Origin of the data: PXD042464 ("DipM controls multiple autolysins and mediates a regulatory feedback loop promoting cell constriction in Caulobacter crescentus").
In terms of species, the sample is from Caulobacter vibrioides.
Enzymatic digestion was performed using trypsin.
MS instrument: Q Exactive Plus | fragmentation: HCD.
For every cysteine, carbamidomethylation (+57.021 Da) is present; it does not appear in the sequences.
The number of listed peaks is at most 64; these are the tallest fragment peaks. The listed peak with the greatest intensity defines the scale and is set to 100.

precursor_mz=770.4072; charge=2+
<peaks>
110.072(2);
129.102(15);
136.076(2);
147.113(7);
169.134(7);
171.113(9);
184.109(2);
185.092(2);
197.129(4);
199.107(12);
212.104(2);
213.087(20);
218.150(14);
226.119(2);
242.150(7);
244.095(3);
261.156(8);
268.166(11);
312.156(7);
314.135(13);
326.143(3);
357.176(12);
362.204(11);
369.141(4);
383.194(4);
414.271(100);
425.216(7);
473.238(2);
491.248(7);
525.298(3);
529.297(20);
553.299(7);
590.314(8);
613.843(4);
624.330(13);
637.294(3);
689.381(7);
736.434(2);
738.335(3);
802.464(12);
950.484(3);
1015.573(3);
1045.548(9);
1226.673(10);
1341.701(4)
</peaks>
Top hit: TPDPNNVLVVETNK
Confidence: very strong, 99%
Modified residues: none; Formula: C66H110N18O24; Theoretical neutral mass: 1538.7940 Da; Precursor mass error: +3.8 ppm; Share of listed intensity explained: 37%; Protein: Peptidyl-prolyl cis-trans isomerase (CCNA_01653, A0A0H3C9Y1); Residues: 32-45; Taxon: Caulobacter vibrioides; Neutral mass: 1538.800 Da; Residues whose order the peaks leave open: T1-P2, P4-N5, N6-V7
Marked peaks:
129.10  y1-18
314.14  b3
199.11  b2
802.46  y7
362.20  y3
1226.67  y11
171.11  a2
261.16  y2
590.31  y5
425.22  int(PNNV)
147.11  y1
491.25  y4
689.38  y6
613.84  y11^2+
1341.70  y12
1015.57  y9
326.14  int(PNN)
950.48  b9
738.34  b7
637.29  int(PDPNNV)
473.24  y4-18